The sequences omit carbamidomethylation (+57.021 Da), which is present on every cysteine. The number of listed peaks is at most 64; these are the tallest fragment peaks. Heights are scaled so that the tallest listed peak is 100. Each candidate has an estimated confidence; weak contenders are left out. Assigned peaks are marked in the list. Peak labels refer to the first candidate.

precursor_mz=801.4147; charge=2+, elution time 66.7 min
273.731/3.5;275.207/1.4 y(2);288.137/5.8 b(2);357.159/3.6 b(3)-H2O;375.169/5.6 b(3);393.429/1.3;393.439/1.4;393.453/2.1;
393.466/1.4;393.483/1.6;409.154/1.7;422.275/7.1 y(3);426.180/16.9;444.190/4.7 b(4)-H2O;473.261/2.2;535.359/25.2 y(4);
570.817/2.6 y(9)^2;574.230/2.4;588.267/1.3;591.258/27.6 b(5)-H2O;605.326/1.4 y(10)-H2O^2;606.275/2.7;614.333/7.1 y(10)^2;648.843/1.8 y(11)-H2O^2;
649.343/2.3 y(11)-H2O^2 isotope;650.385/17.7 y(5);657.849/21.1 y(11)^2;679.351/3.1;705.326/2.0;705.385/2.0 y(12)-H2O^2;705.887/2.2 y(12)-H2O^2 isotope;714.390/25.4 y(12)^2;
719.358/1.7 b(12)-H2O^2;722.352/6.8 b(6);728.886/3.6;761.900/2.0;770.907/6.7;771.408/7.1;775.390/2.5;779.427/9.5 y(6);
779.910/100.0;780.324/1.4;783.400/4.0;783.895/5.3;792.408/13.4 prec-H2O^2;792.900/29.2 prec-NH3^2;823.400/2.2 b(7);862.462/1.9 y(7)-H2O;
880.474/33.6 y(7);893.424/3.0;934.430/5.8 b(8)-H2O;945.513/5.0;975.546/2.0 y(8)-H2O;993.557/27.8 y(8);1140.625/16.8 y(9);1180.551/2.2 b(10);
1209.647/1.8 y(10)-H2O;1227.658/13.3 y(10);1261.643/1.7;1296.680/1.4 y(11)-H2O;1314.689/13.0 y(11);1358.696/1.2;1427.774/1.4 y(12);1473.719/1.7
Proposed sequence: [+43.0058]-MLSSFLTEDLFKK
P(correct): 0.90
Mods: carbamylation on the N-terminus; Chemical formula: C73H116N16O22S; Bond coverage: 11 of 12; Organism: Mus musculus; Precursor neutral mass: 1600.815 Da; Order not shown by the fragments: none

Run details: The sample derives from Mus musculus. Recorded for this sample: genotype: humanized sickle cell disease (Townes); material: urinary exosomes. The proteins had been digested by trypsin. Run on LTQ Orbitrap, fragmented with CID.